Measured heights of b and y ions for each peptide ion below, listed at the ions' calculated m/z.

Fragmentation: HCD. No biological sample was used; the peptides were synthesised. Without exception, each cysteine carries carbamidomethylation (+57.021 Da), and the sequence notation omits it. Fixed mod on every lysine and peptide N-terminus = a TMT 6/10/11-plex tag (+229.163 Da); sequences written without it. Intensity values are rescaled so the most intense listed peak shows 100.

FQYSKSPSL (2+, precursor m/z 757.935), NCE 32
219.134 3 y2
316.187 15 y3
377.239 41 b1
403.219 4 y4
505.297 34 b2
556.829 38 b5++
600.345 100 b6++
648.871 4 b7++
668.361 17 b3
692.387 46 b8++
755.393 10 b4
760.477 12 y5
847.509 24 y6
1010.572 23 y7
1112.651 5 b5
1138.631 23 y8
1199.682 6 b6

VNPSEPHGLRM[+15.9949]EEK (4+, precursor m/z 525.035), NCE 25
443.282 7 b2
447.910 33 y9+++
525.794 100 y6++
554.305 7 y7++
622.835 4 y8++
671.361 19 y9++
756.409 22 b5

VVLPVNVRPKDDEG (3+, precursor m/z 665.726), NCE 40
329.239 64 b1
428.307 70 b2
445.227 2 y6++
541.391 100 b3
553.866 11 b8++
572.812 2 y8++
629.833 2 y9++
638.444 4 b4
727.894 26 y11++
737.512 13 b5
784.436 13 y12++
792.394 3 y5
833.970 15 y13++
851.555 9 b6
889.446 40 y6
950.624 4 b7
1258.659 2 y9
1454.780 20 y11
1567.864 2 y12
1666.932 3 y13